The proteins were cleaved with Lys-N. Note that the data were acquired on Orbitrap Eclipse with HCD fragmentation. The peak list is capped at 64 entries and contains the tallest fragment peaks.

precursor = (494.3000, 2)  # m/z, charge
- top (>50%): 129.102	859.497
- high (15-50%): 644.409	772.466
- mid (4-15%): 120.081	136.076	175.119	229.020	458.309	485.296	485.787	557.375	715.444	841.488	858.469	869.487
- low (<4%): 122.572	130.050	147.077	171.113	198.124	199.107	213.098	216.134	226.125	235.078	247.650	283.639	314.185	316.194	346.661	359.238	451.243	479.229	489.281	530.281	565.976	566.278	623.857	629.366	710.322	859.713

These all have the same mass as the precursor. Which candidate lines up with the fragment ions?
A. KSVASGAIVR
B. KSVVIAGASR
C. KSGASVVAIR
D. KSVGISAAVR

C (KSGASVVAIR). Matched b and y ions per candidate: 5 for A, 4 for B, 10 for C and 4 for D.

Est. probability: 99%
Peak identities: int(VA) 171.113, y(1) 175.119, b(2)-H2O 198.124, b(2)-NH3 199.107, b(2) 216.134, y(3) 359.238, y(4) 458.309, precursor-H2O++ 485.296, precursor-NH3++ 485.787, y(5) 557.375, b(7) 629.366, y(6) 644.409, y(7) 715.444, y(8) 772.466, y(9)-H2O 841.488, y(9) 859.497